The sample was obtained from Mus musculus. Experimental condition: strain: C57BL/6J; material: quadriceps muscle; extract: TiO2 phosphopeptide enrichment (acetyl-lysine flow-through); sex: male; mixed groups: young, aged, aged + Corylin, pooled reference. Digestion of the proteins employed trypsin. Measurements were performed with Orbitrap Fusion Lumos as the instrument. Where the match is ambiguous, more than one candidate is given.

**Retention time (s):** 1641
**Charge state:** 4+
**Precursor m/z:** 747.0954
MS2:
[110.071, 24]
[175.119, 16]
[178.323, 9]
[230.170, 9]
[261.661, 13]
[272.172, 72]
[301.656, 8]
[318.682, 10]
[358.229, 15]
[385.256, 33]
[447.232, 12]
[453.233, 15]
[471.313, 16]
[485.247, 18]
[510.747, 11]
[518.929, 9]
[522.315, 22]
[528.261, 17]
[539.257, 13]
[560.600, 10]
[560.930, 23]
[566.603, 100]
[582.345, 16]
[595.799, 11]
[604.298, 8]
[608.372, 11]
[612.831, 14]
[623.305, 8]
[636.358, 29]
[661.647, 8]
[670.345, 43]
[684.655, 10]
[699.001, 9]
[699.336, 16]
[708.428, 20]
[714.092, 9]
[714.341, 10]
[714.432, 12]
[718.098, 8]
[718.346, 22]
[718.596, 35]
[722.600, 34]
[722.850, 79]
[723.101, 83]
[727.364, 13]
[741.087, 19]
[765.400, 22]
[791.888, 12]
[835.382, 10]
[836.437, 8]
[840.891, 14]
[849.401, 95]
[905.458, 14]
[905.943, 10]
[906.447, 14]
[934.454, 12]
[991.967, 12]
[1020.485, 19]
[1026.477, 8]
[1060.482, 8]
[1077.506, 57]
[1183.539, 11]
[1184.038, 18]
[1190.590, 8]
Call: (+229.16)-QLHGHREHDNEDLGDS(+79.97)AENHLPR
Probability: 0.99
Formula: C117[13C]4H187N41[15N]O45P
Matched intensity: 81%
Bonds covered: 18 of 22
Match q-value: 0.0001
Protein match: Histidine rich calcium binding protein (Hrc, G5E8J6)
Stretches of unproven order: G4-H8
Interpreted peaks:
m/z 175.119: y1
m/z 272.172: y2
m/z 385.256: y3
m/z 522.315: y4
m/z 261.661: y4^2
m/z 636.358: y5
m/z 318.682: y5^2
m/z 765.400: y6
m/z 836.437: y7
m/z 358.229: b1
m/z 471.313: b2
m/z 608.372: b3
m/z 612.831: b8^2
m/z 670.345: b9^2
m/z 447.232: b9^3
m/z 727.364: b10^2
m/z 485.247: b10^3
m/z 791.888: b11^2
m/z 528.261: b11^3
m/z 849.401: b12^2
m/z 566.603: b12^3
m/z 905.943: b13^2
m/z 604.298: b13^3
m/z 934.454: b14^2
m/z 623.305: b14^3
m/z 991.967: b15^2
m/z 661.647: b15^3
m/z 905.458: y8-H3PO4
m/z 453.233: y8-H3PO4^2
m/z 1020.485: y9-H3PO4
m/z 510.747: y9-H3PO4^2
m/z 1077.506: y10-H3PO4
m/z 539.257: y10-H3PO4^2
m/z 1190.590: y11-H3PO4
m/z 595.799: y11-H3PO4^2
m/z 840.891: b12-NH3^2
m/z 1026.477: b16-H3PO4^2
m/z 1183.539: b19-H3PO4^2
m/z 722.600: prec-H3PO4^4
m/z 110.071: immonium H
m/z 230.170: intact tag
m/z 722.850: prec-H3PO4^4+i
m/z 723.101: prec-H3PO4^4+2i
m/z 906.447: b13^2+i
m/z 1184.038: b19-H3PO4^2+i